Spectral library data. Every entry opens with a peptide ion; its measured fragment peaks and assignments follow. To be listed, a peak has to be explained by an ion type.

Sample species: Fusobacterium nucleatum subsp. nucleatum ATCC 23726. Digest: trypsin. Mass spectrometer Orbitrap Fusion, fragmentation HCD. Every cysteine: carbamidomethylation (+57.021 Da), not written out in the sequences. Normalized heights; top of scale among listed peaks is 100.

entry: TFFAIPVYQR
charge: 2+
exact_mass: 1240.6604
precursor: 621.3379
mz: [120.08, 136.08, 169.13, 175.12, 191.12, 197.13, 219.11, 221.13, 249.12, 267.15, 286.15, 292.13, 295.14, 331.69, 360.19, 366.18, 378.18, 396.19, 449.22, 466.24, 467.23, 488.25, 565.31, 645.34, 662.36, 775.45, 846.48, 993.55]
intensity: [22, 8, 5, 12, 5, 8, 10, 66, 37, 4, 4, 6, 5, 3, 5, 4, 3, 24, 11, 5, 7, 3, 3, 12, 100, 14, 21, 31]
annotation: ["imm F", "imm Y", "internal PV-CO", "y1", "internal FA-CO", "internal PV", "internal FA", "a2", "b2", "internal FF-CO", "y2-NH3", "internal YQ", "internal FF", "y5++", "internal PVY", "internal FFA", "b3-H2O", "b3", "b4-H2O", "y3", "b4", "internal PVYQ", "y4", "y5-NH3", "y5", "y6", "y7", "y8"]
Conf.: 99%

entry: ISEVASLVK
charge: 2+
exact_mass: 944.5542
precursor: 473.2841
mz: [102.06, 129.10, 130.09, 147.11, 173.13, 183.11, 201.12, 217.08, 240.13, 246.18, 254.15, 258.15, 272.16, 312.16, 316.15, 359.27, 371.23, 387.19, 446.30, 482.26, 517.33, 569.29, 616.40, 745.45, 832.48]
intensity: [29, 83, 45, 79, 85, 48, 77, 52, 20, 64, 39, 19, 22, 24, 49, 33, 24, 35, 51, 21, 57, 37, 49, 46, 100]
annotation: ["imm E", "y1-H2O", "y1-NH3", "y1", "a2", "b2-H2O", "b2", "internal SE", "internal VAS-H2O", "y2", "internal ASL-H2O", "internal VAS", "internal ASL", "b3-H2O", "internal SEV", "y3", "internal VASL", "internal SEVA", "y4", "b5-H2O", "y5", "b6-H2O", "y6", "y7", "y8"]
Conf.: 99%

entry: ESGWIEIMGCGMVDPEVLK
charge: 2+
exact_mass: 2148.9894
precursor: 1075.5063
mz: [159.09, 213.16, 215.14, 227.10, 229.12, 243.13, 244.11, 260.20, 274.10, 308.16, 326.17, 331.14, 342.13, 342.20, 359.27, 432.19, 439.26, 442.17, 460.18, 555.26, 573.27, 585.36, 700.39, 702.31, 987.52, 1204.57, 1335.61]
intensity: [24, 7, 12, 14, 7, 45, 11, 14, 9, 14, 20, 11, 9, 28, 9, 22, 11, 23, 15, 9, 11, 100, 10, 8, 10, 19, 16]
annotation: ["imm W", "internal VL", "internal IE-CO", "internal PE", "internal EV", "internal IE", "internal GW", "y2", "b3", "internal PEV-H2O", "internal PEV", "internal SGW", "internal DPE", "internal EVL", "y3", "a4", "internal PEVL", "b4-H2O", "b4", "b5-H2O", "b5", "y5", "y6", "b6", "y9", "y11", "y12"]
Conf.: 99%

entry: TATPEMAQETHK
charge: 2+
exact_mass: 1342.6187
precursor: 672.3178
mz: [129.10, 130.09, 145.10, 147.11, 171.11, 173.09, 199.11, 227.10, 266.16, 274.14, 284.17, 310.14, 328.15, 358.14, 385.22, 514.26, 535.75, 625.30, 642.32, 686.28, 713.36, 826.39, 844.40, 955.43, 973.44, 1052.48, 1070.49]
intensity: [19, 10, 53, 17, 9, 100, 40, 47, 14, 15, 23, 11, 9, 18, 25, 16, 50, 10, 12, 10, 45, 10, 65, 12, 35, 10, 78]
annotation: ["y1-H2O", "y1-NH3", "a2", "y1", "internal TP-CO", "b2", "internal TP", "internal PE", "y2-H2O", "b3", "y2", "internal TPE-H2O", "internal TPE", "internal PEM", "y3", "y4", "y9++", "y5-NH3", "y5", "internal PEMAQE", "y6", "y7-H2O", "y7", "y8-H2O", "y8", "y9-H2O", "y9"]
Conf.: 99%